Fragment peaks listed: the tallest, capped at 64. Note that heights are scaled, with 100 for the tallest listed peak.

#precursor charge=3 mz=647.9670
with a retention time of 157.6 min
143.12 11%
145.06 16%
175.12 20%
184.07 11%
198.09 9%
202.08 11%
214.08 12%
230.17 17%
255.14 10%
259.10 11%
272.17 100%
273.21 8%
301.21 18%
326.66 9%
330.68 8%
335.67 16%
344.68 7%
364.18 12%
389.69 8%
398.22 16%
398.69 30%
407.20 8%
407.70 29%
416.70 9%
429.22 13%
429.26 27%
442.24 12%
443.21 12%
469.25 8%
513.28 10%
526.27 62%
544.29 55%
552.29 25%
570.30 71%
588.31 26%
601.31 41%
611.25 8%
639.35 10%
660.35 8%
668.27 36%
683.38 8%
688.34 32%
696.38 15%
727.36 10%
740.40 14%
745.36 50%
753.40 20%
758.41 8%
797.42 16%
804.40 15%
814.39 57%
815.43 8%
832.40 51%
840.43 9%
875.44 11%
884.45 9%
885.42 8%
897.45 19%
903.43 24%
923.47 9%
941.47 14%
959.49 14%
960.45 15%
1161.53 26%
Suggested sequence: [TMT6plex]-AQN[Deamidated]GSGSAGSGGLGATS[Phospho]PR
P(correct): 90%
Other candidates: nothing close
Mods: a TMT 6/10/11-plex tag on the N-terminus, deamidation on N3 and phosphorylation on S17
Elemental formula: C71[13C]4H126N24[15N]O33P
Precursor error: -0.0 ppm
Bond coverage: 14 of 18
From protein: Uncharacterized protein (CHLRE_12g484900v5, A0A2K3D1R4)
Position in protein: 286-304
Protein's organism: Chlamydomonas reinhardtii
Peak identities:
y2 272.17
y6-H3PO4 570.30
b7-H2O 814.39
b3 544.29
b7 832.40
b6 745.36
b4 601.31
y6 668.27
b5 688.34
b2 429.26
b12 1161.53
b8 903.43
y1 175.12
b1 301.21
tag ion 230.17
y9-H3PO4 797.42
GS internal 145.06
b9 960.45
a7 804.40
y11-H3PO4 941.47
y8-H3PO4 740.40
y4-H3PO4 442.24
GSG-H2O internal 184.07
GSG internal 202.08
GSGG internal 259.10
a8 875.44
y5-H3PO4 513.28
b6-H2O 727.36
y2-NH3 255.14
y10-H3PO4 884.45
b8-H2O 885.42
y7-H3PO4 683.38
y5 611.25
a5 660.35
a1 273.21

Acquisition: Species: Chlamydomonas reinhardtii. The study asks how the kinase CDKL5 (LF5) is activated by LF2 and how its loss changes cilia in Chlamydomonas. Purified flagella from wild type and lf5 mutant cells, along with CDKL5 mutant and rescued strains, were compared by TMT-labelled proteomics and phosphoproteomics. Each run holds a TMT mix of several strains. Proteins were digested with trypsin. Fragmentation mode: HCD.